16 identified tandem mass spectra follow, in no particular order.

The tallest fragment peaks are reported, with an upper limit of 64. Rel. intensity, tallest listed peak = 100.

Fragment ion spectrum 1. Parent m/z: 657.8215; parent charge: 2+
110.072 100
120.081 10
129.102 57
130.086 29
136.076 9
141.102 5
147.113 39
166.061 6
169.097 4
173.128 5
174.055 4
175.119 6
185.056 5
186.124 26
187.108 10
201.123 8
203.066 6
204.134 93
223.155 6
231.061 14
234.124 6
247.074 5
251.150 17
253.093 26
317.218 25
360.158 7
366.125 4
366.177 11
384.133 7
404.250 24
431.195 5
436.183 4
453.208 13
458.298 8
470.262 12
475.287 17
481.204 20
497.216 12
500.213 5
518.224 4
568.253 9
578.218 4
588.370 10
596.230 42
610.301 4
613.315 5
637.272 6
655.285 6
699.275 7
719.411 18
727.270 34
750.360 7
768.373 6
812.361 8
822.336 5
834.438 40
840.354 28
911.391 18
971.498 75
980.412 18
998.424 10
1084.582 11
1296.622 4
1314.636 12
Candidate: DDLHDMLASLGK (99%)
Mass error: -0.1 ppm
Observed mass: 1313.628 Da
What each peak is: 147.113 -> y1 | 204.134 -> y2 | 317.218 -> y3 | 404.250 -> y4 | 475.287 -> y5 | 588.370 -> y6 | 719.411 -> y7 | 834.438 -> y8 | 971.498 -> y9 | 1084.582 -> y10 | 231.061 -> b2 | 481.204 -> b4 | 596.230 -> b5 | 727.270 -> b6 | 840.354 -> b7 | 911.391 -> b8 | 998.424 -> b9 | 129.102 -> y1-H2O | 130.086 -> y1-NH3 | 186.124 -> y2-H2O | 187.108 -> y2-NH3 | 578.218 -> b5-H2O | 822.336 -> b7-H2O | 980.412 -> b9-H2O | 203.066 -> a2 | 453.208 -> a4 | 699.275 -> a6 | 812.361 -> a7 | 1314.636 -> p | 173.128 -> int. SL-CO | 201.123 -> int. SL | 223.155 -> int. LH-CO | 247.074 -> int. DM | 251.150 -> int. LH | 253.093 -> int. HD | 360.158 -> int. DML | 366.177 -> int. DLH | 384.133 -> int. HDM | 431.195 -> int. DMLA | 497.216 -> int. LHDM | 110.072 -> imm H

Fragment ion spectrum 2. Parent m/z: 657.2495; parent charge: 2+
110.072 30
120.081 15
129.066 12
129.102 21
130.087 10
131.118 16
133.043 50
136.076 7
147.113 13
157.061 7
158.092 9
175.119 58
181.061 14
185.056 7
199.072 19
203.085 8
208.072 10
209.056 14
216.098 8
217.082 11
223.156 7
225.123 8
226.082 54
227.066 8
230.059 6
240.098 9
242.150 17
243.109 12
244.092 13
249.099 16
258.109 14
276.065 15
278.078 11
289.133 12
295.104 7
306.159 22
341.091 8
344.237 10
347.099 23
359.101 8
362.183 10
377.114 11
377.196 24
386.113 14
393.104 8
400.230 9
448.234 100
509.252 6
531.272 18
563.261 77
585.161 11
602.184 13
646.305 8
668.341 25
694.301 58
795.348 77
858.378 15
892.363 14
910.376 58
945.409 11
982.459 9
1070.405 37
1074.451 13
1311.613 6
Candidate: ENC[+57.0215]DTMDAAMR (99%)
Mass error: -0.1 ppm
Observed mass: 1312.484 Da
What each peak is: 175.119 -> y1 | 306.159 -> y2 | 377.196 -> y3 | 448.234 -> y4 | 563.261 -> y5 | 694.301 -> y6 | 795.348 -> y7 | 910.376 -> y8 | 1070.405 -> y9 | 244.092 -> b2 | 158.092 -> y1-NH3 | 289.133 -> y2-NH3 | 892.363 -> y8-H2O | 226.082 -> b2-H2O | 227.066 -> b2-NH3 | 386.113 -> b3-H2O | 602.184 -> b5-H2O | 216.098 -> a2 | 199.072 -> int. DT-H2O | 203.085 -> int. AM | 217.082 -> int. DT | 258.109 -> int. DAA | 276.065 -> int. C[+57.0215]D | 359.101 -> int. C[+57.0215]DT-H2O | 377.114 -> int. C[+57.0215]DT | 133.043 -> imm C(cam)

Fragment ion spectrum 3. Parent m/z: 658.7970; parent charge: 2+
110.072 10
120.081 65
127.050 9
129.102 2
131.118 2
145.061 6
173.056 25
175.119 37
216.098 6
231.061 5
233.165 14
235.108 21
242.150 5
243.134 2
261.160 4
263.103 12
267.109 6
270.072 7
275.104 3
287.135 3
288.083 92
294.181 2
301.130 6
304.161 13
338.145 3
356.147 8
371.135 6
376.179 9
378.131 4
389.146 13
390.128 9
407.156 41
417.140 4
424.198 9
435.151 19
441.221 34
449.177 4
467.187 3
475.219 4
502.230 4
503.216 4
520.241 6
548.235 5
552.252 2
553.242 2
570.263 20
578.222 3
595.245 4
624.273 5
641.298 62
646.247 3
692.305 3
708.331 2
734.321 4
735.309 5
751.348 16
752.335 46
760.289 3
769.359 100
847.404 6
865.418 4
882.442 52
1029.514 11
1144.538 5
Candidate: GDDFIQAEHER (99%)
Mass error: +0.1 ppm
Observed mass: 1315.579 Da
What each peak is: 175.119 -> y1 | 304.161 -> y2 | 441.221 -> y3 | 570.263 -> y4 | 641.298 -> y5 | 769.359 -> y6 | 882.442 -> y7 | 1029.514 -> y8 | 1144.538 -> y9 | 173.056 -> b2 | 288.083 -> b3 | 435.151 -> b4 | 548.235 -> b5 | 287.135 -> y2-NH3 | 424.198 -> y3-NH3 | 552.252 -> y4-H2O | 553.242 -> y4-NH3 | 624.273 -> y5-NH3 | 751.348 -> y6-H2O | 752.335 -> y6-NH3 | 376.179 -> y6-H2O++ | 865.418 -> y7-NH3 | 270.072 -> b3-H2O | 417.140 -> b4-H2O | 145.061 -> a2 | 407.156 -> a4 | 520.241 -> a5 | 231.061 -> int. DD | 233.165 -> int. FI-CO | 235.108 -> int. DF-CO | 242.150 -> int. IQ | 261.160 -> int. FI | 263.103 -> int. DF | 267.109 -> int. EH | 338.145 -> int. AEH | 378.131 -> int. DDF | 467.187 -> int. AEHE | 110.072 -> imm H | 120.081 -> imm F

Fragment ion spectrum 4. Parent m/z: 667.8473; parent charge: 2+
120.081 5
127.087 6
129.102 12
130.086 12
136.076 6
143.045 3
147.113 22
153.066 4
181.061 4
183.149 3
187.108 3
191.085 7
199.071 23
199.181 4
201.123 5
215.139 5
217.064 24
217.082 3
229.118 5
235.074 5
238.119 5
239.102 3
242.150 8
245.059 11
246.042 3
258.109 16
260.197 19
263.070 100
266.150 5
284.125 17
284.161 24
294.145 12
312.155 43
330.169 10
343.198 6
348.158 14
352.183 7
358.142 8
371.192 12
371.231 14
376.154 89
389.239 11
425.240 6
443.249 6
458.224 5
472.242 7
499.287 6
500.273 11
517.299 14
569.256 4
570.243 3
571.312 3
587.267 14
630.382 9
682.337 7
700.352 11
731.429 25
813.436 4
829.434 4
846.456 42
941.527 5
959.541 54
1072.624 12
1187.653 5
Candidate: M[+15.9949]DILDTLQEIK (99%)
Mass error: +0.1 ppm
Observed mass: 1333.680 Da
What each peak is: 147.113 -> y1 | 260.197 -> y2 | 389.239 -> y3 | 517.299 -> y4 | 630.382 -> y5 | 731.429 -> y6 | 846.456 -> y7 | 959.541 -> y8 | 1072.624 -> y9 | 1187.653 -> y10 | 263.070 -> b2 | 376.154 -> b3 | 129.102 -> y1-H2O | 130.086 -> y1-NH3 | 371.231 -> y3-H2O | 499.287 -> y4-H2O | 500.273 -> y4-NH3 | 829.434 -> y7-NH3 | 941.527 -> y8-H2O | 199.071 -> b2-CH4SO | 245.059 -> b2-H2O | 312.155 -> b3-CH4SO | 358.142 -> b3-H2O | 425.240 -> b4-CH4SO | 235.074 -> a2 | 348.158 -> a3 | 201.123 -> int. DI-CO | 215.139 -> int. TL | 217.082 -> int. DT | 229.118 -> int. DI | 242.150 -> int. LQ | 258.109 -> int. QE | 343.198 -> int. TLQ | 371.192 -> int. LQE | 443.249 -> int. ILDT | 458.224 -> int. DTLQ | 472.242 -> int. TLQE

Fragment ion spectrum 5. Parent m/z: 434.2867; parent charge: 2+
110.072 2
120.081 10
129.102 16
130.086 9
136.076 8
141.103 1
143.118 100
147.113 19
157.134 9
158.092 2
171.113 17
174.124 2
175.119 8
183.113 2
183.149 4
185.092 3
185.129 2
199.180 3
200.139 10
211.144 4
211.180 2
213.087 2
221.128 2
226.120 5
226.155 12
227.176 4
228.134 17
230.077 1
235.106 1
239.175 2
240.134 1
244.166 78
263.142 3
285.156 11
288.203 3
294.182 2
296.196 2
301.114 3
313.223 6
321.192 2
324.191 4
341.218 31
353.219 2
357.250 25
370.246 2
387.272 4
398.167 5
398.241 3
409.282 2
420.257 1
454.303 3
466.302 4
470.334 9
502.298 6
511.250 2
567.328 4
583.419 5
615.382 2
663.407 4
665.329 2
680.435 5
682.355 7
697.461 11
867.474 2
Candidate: GLNLLLPK (99%)
Mass error: -0.1 ppm
Observed mass: 866.559 Da
What each peak is: 147.113 -> y1 | 244.166 -> y2 | 357.250 -> y3 | 470.334 -> y4 | 583.419 -> y5 | 697.461 -> y6 | 171.113 -> b2 | 285.156 -> b3 | 398.241 -> b4 | 129.102 -> y1-H2O | 130.086 -> y1-NH3 | 226.155 -> y2-H2O | 680.435 -> y6-NH3 | 143.118 -> a2 | 370.246 -> a4 | 183.149 -> int. LP-CO | 199.180 -> int. LL-CO | 200.139 -> int. LN-CO | 211.144 -> int. LP | 227.176 -> int. LL | 228.134 -> int. LN | 341.218 -> int. LNL | 454.303 -> int. LNLL

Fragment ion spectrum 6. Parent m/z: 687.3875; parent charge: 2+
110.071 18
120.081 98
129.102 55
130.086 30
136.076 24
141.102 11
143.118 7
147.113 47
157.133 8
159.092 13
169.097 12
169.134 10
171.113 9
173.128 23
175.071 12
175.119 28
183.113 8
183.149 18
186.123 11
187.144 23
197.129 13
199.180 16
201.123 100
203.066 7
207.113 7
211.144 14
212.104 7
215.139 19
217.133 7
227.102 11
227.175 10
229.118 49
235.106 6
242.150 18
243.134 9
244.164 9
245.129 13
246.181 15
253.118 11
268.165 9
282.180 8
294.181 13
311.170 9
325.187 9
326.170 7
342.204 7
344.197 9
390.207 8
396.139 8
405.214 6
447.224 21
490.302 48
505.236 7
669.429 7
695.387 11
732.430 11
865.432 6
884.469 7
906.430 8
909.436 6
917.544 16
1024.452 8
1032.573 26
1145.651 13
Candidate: DLLDGKLEPFVK (99%)
Mass error: +0.2 ppm
Observed mass: 1372.760 Da
What each peak is: 147.113 -> y1 | 246.181 -> y2 | 490.302 -> y4 | 732.430 -> y6 | 917.544 -> y8 | 1032.573 -> y9 | 1145.651 -> y10 | 229.118 -> b2 | 342.204 -> b3 | 884.469 -> b8 | 129.102 -> y1-H2O | 130.086 -> y1-NH3 | 201.123 -> a2 | 186.123 -> int. GK | 199.180 -> int. LL-CO | 215.139 -> int. LE-CO | 217.133 -> int. PF-CO | 227.102 -> int. EP | 227.175 -> int. LL | 243.134 -> int. LE | 245.129 -> int. PF | 344.197 -> int. PFV | 120.081 -> imm F

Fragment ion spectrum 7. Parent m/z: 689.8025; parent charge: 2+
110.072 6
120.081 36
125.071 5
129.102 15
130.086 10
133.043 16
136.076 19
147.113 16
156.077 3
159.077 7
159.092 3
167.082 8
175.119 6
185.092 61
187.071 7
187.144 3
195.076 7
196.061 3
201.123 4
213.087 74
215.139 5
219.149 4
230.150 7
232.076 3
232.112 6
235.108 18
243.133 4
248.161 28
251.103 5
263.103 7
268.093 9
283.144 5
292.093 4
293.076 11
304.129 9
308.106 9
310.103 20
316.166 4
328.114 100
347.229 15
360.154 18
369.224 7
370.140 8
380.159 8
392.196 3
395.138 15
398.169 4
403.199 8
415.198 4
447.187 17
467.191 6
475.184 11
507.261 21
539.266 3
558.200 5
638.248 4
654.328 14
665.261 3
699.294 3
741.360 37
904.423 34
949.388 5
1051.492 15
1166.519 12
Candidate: DPDFYSFC[+57.0215]VTK (99%)
Mass error: -0.5 ppm
Observed mass: 1377.590 Da
What each peak is: 147.113 -> y1 | 248.161 -> y2 | 347.229 -> y3 | 507.261 -> y4 | 654.328 -> y5 | 741.360 -> y6 | 904.423 -> y7 | 1051.492 -> y8 | 1166.519 -> y9 | 213.087 -> b2 | 328.114 -> b3 | 475.184 -> b4 | 638.248 -> b5 | 129.102 -> y1-H2O | 130.086 -> y1-NH3 | 230.150 -> y2-H2O | 195.076 -> b2-H2O | 310.103 -> b3-H2O | 185.092 -> a2 | 447.187 -> a4 | 201.123 -> int. VT | 235.108 -> int. SF | 251.103 -> int. YS | 263.103 -> int. DF | 308.106 -> int. FC[+57.0215] | 360.154 -> int. PDF | 380.159 -> int. FYS-H2O | 395.138 -> int. SFC[+57.0215] | 398.169 -> int. FYS | 558.200 -> int. YSFC[+57.0215] | 120.081 -> imm F | 133.043 -> imm C(cam) | 136.076 -> imm Y

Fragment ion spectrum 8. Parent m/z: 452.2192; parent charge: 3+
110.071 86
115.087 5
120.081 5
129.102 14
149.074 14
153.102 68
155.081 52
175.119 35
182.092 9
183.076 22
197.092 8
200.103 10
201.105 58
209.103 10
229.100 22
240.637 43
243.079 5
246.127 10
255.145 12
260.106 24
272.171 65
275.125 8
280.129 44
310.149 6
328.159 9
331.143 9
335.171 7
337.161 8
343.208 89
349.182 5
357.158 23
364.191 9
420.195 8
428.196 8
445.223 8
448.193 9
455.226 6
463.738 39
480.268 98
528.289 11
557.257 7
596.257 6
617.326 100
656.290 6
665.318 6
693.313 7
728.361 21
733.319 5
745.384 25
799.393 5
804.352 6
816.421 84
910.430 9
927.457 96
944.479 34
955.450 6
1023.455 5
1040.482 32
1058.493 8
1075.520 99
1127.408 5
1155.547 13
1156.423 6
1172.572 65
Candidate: [-17.0265]-QAPMQAQHHAPR (99%)
Mass error: -0.2 ppm
Observed mass: 1353.636 Da
What each peak is: 175.119 -> y1 | 272.171 -> y2 | 343.208 -> y3 | 480.268 -> y4 | 240.637 -> y4++ | 617.326 -> y5 | 745.384 -> y6 | 816.421 -> y7 | 944.479 -> y8 | 1075.520 -> y9 | 1172.572 -> y10 | 183.076 -> b2 | 280.129 -> b3 | 255.145 -> y2-NH3 | 728.361 -> y6-NH3 | 799.393 -> y7-NH3 | 927.457 -> y8-NH3 | 1058.493 -> y9-NH3 | 1155.547 -> y10-NH3 | 155.081 -> a2 | 200.103 -> int. QA | 201.105 -> int. PM-CO | 209.103 -> int. HA | 229.100 -> int. PM | 260.106 -> int. MQ | 275.125 -> int. HH | 328.159 -> int. QAQ | 331.143 -> int. MQA | 337.161 -> int. AQH | 357.158 -> int. PMQ | 428.196 -> int. APMQ | 693.313 -> int. PMQAQH | 110.071 -> imm H

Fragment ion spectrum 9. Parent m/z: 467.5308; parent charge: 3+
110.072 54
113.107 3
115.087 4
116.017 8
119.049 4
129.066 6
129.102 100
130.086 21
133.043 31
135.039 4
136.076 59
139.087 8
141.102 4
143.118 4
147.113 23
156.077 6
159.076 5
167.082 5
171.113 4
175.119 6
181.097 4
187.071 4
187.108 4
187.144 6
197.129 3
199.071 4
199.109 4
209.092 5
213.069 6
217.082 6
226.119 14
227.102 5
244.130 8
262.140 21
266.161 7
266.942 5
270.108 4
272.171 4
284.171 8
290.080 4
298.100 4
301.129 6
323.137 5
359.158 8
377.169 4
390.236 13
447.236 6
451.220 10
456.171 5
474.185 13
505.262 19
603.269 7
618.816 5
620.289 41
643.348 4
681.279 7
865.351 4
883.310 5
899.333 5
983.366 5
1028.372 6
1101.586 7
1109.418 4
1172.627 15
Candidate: YKDEC[+57.0215]EEYHK (99%)
Mass error: -0.6 ppm
Observed mass: 1399.571 Da
What each peak is: 147.113 -> y1 | 284.171 -> y2 | 447.236 -> y3 | 865.351 -> y6 | 1109.418 -> y8 | 129.102 -> y1-H2O | 130.086 -> y1-NH3 | 266.161 -> y2-H2O | 110.072 -> imm H | 133.043 -> imm C(cam) | 136.076 -> imm Y

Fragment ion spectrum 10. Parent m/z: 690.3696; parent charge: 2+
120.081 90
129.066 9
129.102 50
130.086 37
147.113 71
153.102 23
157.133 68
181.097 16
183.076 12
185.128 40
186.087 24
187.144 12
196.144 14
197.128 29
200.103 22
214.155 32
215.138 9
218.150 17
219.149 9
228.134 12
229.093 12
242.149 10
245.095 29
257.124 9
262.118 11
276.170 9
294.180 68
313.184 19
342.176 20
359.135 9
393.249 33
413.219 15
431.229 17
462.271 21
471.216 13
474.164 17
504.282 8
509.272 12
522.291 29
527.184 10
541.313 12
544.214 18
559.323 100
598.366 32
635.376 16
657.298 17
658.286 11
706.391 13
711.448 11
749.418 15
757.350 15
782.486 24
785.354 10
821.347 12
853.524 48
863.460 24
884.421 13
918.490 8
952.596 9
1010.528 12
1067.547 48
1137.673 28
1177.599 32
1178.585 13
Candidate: LAQGFNNLEVFK (99%)
Mass error: +0.1 ppm
Observed mass: 1378.725 Da
What each peak is: 147.113 -> y1 | 294.180 -> y2 | 393.249 -> y3 | 522.291 -> y4 | 635.376 -> y5 | 749.418 -> y6 | 863.460 -> y7 | 1010.528 -> y8 | 1067.547 -> y9 | 185.128 -> b2 | 313.184 -> b3 | 129.102 -> y1-H2O | 130.086 -> y1-NH3 | 276.170 -> y2-H2O | 504.282 -> y4-H2O | 1177.599 -> y10-H2O | 1178.585 -> y10-NH3 | 157.133 -> a2 | 186.087 -> int. QG | 200.103 -> int. AQ | 228.134 -> int. NL | 229.093 -> int. NN | 257.124 -> int. AQG | 262.118 -> int. FN | 342.176 -> int. NNL | 471.216 -> int. NNLE | 120.081 -> imm F

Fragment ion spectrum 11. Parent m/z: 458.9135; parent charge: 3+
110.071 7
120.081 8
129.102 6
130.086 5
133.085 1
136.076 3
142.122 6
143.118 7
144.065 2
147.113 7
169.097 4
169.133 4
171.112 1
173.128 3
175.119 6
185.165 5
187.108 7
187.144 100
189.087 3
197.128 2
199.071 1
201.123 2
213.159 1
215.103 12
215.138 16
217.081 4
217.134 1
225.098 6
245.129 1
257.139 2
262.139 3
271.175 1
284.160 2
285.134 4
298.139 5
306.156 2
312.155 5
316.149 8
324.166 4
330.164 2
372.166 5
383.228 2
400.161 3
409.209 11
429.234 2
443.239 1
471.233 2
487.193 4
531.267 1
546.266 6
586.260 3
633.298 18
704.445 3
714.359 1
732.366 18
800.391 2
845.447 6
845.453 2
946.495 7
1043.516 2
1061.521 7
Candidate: TIVDTLVSHFDK (99%)
Mass error: -0.3 ppm
Observed mass: 1373.719 Da
What each peak is: 147.113 -> y1 | 262.139 -> y2 | 409.209 -> y3 | 546.266 -> y4 | 633.298 -> y5 | 732.366 -> y6 | 845.453 -> y7 | 946.495 -> y8 | 1061.521 -> y9 | 531.267 -> y9++ | 215.138 -> b2 | 429.234 -> b4 | 129.102 -> y1-H2O | 130.086 -> y1-NH3 | 714.359 -> y6-H2O | 1043.516 -> y9-H2O | 197.128 -> b2-H2O | 187.144 -> a2 | 169.097 -> int. VS-H2O | 185.165 -> int. IV-CO | 187.108 -> int. VS | 189.087 -> int. DT-CO | 199.071 -> int. DT-H2O | 213.159 -> int. IV | 215.103 -> int. VD | 217.081 -> int. DT | 225.098 -> int. SH | 257.139 -> int. HF-CO | 285.134 -> int. HF | 298.139 -> int. VDT-H2O | 306.156 -> int. VSH-H2O | 312.155 -> int. DTL-H2O | 316.149 -> int. VDT | 324.166 -> int. VSH | 330.164 -> int. DTL | 372.166 -> int. SHF | 400.161 -> int. HFD | 471.233 -> int. VSHF | 487.193 -> int. SHFD | 110.071 -> imm H | 120.081 -> imm F

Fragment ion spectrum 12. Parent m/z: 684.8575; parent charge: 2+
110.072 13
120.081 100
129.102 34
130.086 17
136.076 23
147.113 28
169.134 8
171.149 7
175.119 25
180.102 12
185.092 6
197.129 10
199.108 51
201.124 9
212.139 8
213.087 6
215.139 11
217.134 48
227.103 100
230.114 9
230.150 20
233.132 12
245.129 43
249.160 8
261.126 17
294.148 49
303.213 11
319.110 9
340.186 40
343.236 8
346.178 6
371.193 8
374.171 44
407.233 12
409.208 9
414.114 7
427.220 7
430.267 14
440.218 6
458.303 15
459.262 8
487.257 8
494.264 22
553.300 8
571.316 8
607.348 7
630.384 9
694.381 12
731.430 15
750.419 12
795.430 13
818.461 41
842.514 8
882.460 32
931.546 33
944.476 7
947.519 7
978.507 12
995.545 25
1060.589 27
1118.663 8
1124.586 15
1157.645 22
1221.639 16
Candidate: FPELSTSLSIM[+15.9949]K (99%)
Mass error: -0.2 ppm
Observed mass: 1367.700 Da
What each peak is: 147.113 -> y1 | 294.148 -> y2 | 407.233 -> y3 | 494.264 -> y4 | 607.348 -> y5 | 694.381 -> y6 | 795.430 -> y7 | 882.460 -> y8 | 995.545 -> y9 | 1124.586 -> y10 | 1221.639 -> y11 | 245.129 -> b2 | 374.171 -> b3 | 487.257 -> b4 | 129.102 -> y1-H2O | 130.086 -> y1-NH3 | 230.150 -> y2-CH4SO | 343.236 -> y3-CH4SO | 430.267 -> y4-CH4SO | 630.384 -> y6-CH4SO | 731.430 -> y7-CH4SO | 818.461 -> y8-CH4SO | 931.546 -> y9-CH4SO | 1060.589 -> y10-CH4SO | 1157.645 -> y11-CH4SO | 944.476 -> b9-H2O | 217.134 -> a2 | 346.178 -> a3 | 459.262 -> a4 | 199.108 -> int. PE-CO | 201.124 -> int. LS | 227.103 -> int. PE | 233.132 -> int. IM[+15.9949]-CO | 261.126 -> int. IM[+15.9949] | 340.186 -> int. PEL | 427.220 -> int. PELS | 120.081 -> imm F

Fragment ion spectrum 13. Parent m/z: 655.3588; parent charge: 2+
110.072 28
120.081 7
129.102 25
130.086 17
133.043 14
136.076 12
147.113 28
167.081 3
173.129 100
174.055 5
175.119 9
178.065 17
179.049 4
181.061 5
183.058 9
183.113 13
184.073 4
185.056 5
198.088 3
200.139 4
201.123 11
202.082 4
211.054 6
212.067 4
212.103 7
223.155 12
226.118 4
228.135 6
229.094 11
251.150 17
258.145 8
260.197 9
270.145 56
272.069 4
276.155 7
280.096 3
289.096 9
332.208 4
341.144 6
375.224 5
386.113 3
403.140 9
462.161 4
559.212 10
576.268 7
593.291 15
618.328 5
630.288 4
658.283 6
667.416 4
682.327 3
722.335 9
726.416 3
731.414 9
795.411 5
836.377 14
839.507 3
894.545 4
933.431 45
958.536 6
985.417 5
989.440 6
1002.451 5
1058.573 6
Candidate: NNLELHVTEIK (90%)
Mass error: -0.5 ppm
Observed mass: 1308.703 Da
What each peak is: 147.113 -> y1 | 260.197 -> y2 | 726.416 -> y6 | 839.507 -> y7 | 229.094 -> b2 | 129.102 -> y1-H2O | 130.086 -> y1-NH3 | 212.067 -> b2-NH3 | 110.072 -> imm H

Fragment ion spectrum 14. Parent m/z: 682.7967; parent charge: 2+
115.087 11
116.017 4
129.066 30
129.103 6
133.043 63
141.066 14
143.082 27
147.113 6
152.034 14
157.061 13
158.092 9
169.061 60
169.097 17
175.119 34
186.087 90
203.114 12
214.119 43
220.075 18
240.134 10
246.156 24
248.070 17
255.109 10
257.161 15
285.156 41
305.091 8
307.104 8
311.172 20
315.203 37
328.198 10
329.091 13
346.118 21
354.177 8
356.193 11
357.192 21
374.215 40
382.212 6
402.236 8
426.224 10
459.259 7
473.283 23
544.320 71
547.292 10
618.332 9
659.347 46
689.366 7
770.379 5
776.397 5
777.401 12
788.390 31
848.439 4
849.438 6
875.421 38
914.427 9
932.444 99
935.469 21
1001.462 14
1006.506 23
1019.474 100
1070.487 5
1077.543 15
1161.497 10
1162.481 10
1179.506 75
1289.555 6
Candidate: GQC[+57.0215]SGSEDAVQAR (99%)
Mass error: +0.2 ppm
Observed mass: 1363.579 Da
What each peak is: 175.119 -> y1 | 246.156 -> y2 | 374.215 -> y3 | 473.283 -> y4 | 544.320 -> y5 | 659.347 -> y6 | 788.390 -> y7 | 875.421 -> y8 | 932.444 -> y9 | 1019.474 -> y10 | 1179.506 -> y11 | 186.087 -> b2 | 346.118 -> b3 | 357.192 -> y3-NH3 | 770.379 -> y7-H2O | 914.427 -> y9-H2O | 1001.462 -> y10-H2O | 1161.497 -> y11-H2O | 1162.481 -> y11-NH3 | 1289.555 -> y12-H2O | 169.061 -> b2-NH3 | 329.091 -> b3-NH3 | 158.092 -> a2 | 220.075 -> int. C[+57.0215]S-CO | 248.070 -> int. C[+57.0215]S | 305.091 -> int. C[+57.0215]SG | 133.043 -> imm C(cam)

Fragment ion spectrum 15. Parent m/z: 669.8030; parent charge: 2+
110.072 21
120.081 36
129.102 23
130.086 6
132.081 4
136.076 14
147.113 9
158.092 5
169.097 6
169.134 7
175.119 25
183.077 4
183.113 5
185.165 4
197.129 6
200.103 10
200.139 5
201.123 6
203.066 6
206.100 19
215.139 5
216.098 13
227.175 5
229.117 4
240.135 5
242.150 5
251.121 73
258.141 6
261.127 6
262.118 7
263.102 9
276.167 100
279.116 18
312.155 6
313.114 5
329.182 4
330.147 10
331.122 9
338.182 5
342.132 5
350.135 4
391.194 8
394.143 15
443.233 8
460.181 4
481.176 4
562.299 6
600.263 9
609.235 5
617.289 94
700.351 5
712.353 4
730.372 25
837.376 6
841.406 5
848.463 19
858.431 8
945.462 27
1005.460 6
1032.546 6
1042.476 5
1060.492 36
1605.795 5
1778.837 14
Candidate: MFDSQIPEDTR (99%)
Mass error: -0.5 ppm
Observed mass: 1337.591 Da
What each peak is: 175.119 -> y1 | 276.167 -> y2 | 391.194 -> y3 | 617.289 -> y5 | 730.372 -> y6 | 858.431 -> y7 | 945.462 -> y8 | 1060.492 -> y9 | 279.116 -> b2 | 394.143 -> b3 | 481.176 -> b4 | 609.235 -> b5 | 158.092 -> y1-NH3 | 600.263 -> y5-NH3 | 841.406 -> y7-NH3 | 1042.476 -> y9-H2O | 251.121 -> a2 | 203.066 -> int. DS | 216.098 -> int. SQ | 242.150 -> int. QI | 263.102 -> int. FD | 313.114 -> int. DSQ-H2O | 329.182 -> int. SQI | 331.122 -> int. DSQ | 342.132 -> int. PED | 350.135 -> int. FDS | 120.081 -> imm F

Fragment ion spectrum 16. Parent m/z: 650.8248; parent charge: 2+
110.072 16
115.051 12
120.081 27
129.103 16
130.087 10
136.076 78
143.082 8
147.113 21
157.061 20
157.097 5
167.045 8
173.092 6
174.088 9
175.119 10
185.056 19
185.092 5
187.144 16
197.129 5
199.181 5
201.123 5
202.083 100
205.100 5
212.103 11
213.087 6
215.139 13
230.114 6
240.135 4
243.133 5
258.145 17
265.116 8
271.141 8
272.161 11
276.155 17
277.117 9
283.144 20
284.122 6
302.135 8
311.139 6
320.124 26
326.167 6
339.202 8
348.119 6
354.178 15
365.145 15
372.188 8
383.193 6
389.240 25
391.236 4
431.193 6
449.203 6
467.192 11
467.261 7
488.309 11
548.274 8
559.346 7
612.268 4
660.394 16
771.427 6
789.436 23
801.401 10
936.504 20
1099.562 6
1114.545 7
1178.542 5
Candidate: SNYFETAVIEK (99%)
Mass error: +0.3 ppm
Observed mass: 1299.635 Da
What each peak is: 147.113 -> y1 | 276.155 -> y2 | 389.240 -> y3 | 488.309 -> y4 | 559.346 -> y5 | 660.394 -> y6 | 789.436 -> y7 | 936.504 -> y8 | 1099.562 -> y9 | 202.083 -> b2 | 365.145 -> b3 | 129.103 -> y1-H2O | 130.087 -> y1-NH3 | 258.145 -> y2-H2O | 771.427 -> y7-H2O | 185.056 -> b2-NH3 | 348.119 -> b3-NH3 | 174.088 -> a2 | 173.092 -> int. TA | 215.139 -> int. IE-CO | 243.133 -> int. IE | 272.161 -> int. TAV | 277.117 -> int. FE | 283.144 -> int. YF-CO | 284.122 -> int. ETA-H2O | 302.135 -> int. ETA | 311.139 -> int. YF | 449.203 -> int. FETA | 120.081 -> imm F | 136.076 -> imm Y

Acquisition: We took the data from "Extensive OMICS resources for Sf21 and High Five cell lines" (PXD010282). Species listed for the study: Spodoptera frugiperda and Trichoplusia ni. Digested with trypsin. These are deconvoluted peaks, so an ion of higher charge, the precursor included, can appear at its 1+ m/z.